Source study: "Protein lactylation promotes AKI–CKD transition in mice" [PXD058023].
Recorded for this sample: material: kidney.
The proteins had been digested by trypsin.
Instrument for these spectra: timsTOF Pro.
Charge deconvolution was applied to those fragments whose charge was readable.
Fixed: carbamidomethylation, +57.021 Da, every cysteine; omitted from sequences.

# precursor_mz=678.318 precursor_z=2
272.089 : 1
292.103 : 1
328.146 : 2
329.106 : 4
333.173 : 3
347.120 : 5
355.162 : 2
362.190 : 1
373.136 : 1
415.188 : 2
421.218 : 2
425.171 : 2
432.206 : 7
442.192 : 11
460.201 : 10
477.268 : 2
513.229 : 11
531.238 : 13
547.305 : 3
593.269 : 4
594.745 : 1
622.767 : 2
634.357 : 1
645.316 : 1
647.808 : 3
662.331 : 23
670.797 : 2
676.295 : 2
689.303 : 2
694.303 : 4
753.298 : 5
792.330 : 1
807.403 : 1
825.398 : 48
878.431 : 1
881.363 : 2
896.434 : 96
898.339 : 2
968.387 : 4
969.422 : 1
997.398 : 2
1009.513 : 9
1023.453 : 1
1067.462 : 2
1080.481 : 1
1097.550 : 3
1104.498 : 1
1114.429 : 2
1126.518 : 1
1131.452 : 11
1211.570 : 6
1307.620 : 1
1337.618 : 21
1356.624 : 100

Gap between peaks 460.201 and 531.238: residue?
The residue mass of alanine (A) is 71.037, which matches the gap of 71.037.

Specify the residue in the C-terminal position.
That is lysine (K).

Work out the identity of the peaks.
333.173  y3
547.305  y4
662.331  y5
825.398  y6
896.434  y7
1009.513  y8
1211.570  y10
347.120  b4
460.201  b5
531.238  b6
694.303  b7
1023.453  b9
1080.481  b10
645.316  y5-NH3
878.431  y7-H2O
329.106  b4-H2O
442.192  b5-H2O
513.229  b6-H2O
676.295  b7-H2O
432.206  a5

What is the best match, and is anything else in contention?
GSDSIAYDK(hib)GEK
How sure: 90%

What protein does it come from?
Alpha-adducin (Add1, Q9QYC0), residues 132 to 143.

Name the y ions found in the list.
y3, y4, y5, y6, y7, y8 and y10.

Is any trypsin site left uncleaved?
Missed sites: 0.